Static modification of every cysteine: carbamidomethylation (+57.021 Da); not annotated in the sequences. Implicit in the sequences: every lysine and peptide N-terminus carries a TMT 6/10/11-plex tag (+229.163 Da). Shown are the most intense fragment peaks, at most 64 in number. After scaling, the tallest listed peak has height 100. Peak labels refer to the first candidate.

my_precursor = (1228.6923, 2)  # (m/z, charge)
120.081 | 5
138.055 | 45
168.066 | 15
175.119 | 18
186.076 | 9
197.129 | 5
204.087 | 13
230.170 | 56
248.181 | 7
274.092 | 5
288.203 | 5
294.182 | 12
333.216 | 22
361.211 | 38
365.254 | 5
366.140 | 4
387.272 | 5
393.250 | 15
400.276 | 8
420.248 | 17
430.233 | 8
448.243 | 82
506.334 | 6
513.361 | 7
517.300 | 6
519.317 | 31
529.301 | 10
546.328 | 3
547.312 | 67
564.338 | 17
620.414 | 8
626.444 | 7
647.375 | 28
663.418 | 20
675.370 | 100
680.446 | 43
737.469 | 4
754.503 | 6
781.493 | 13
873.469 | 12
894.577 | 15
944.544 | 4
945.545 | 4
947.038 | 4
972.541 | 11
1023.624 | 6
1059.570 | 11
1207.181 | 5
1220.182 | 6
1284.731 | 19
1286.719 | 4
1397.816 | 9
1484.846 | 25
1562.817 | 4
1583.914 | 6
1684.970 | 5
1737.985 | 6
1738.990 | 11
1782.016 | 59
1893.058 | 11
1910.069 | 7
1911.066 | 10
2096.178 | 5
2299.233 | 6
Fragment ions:
- y1+, 175.119
- y2+, 288.203
- y3+, 387.272
- y6+, 680.446
- y7+, 781.493
- y8+, 894.577
- y9+, 1023.624
- y12+, 1284.731
- y13+, 1397.816
- y14+, 1484.846
- y15+, 1583.914
- y16+, 1684.970
- y17+, 1782.016
- y18+, 1910.069
- y20+, 2096.178
- b1+, 361.211
- b2+, 448.243
- b3+, 547.312
- b4+, 675.370
- b6+, 873.469
- b7+, 972.541
- b8+, 1059.570
- b13+, 1562.817
- y6-NH3+, 663.418
- y18-NH3+, 1893.058
- b2-H2O+, 430.233
- b3-H2O+, 529.301
- a1+, 333.216
- a2+, 420.248
- a3+, 519.317
- a4+, 647.375
- a7+, 944.544
- precursor-NH3++, 1220.182
- internal-PV, 197.129
- internal-PPV, 294.182
- internal-PPVV, 393.250
- internal-PPVVL, 506.334
- imm. F, 120.081
- tag ion, 230.170
- a7+ 13C, 945.545
- y18+ 13C, 1911.066
Top candidate: MSVQPTVSLGGFEITPPVVLR (99%)
PTMs: only the fixed ones; Molecular formula: C109[13C]4H187N26[15N]O31S; Monoisotopic mass: 2455.3712 Da; Cleavages seen: 16 of 20; Source protein: Nucleophosmin (NPM1, P06748); Protein positions: 81-101; Taxon: Homo sapiens

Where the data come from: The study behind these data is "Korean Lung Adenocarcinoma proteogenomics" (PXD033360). The sample was prepared from Homo sapiens. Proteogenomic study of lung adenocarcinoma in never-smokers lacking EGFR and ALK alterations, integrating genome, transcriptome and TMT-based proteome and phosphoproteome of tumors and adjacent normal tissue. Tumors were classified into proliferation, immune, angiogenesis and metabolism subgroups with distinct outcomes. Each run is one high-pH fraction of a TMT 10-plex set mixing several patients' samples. Experimental condition: material: lung tissue; clinical group: never-smoker lung adenocarcinoma without EGFR or ALK alteration; extract: tryptic peptides, high-pH reversed-phase fraction, global proteome; fraction: 19. For digestion, trypsin was used. Peptides were fragmented with HCD and the spectra were recorded on Q Exactive.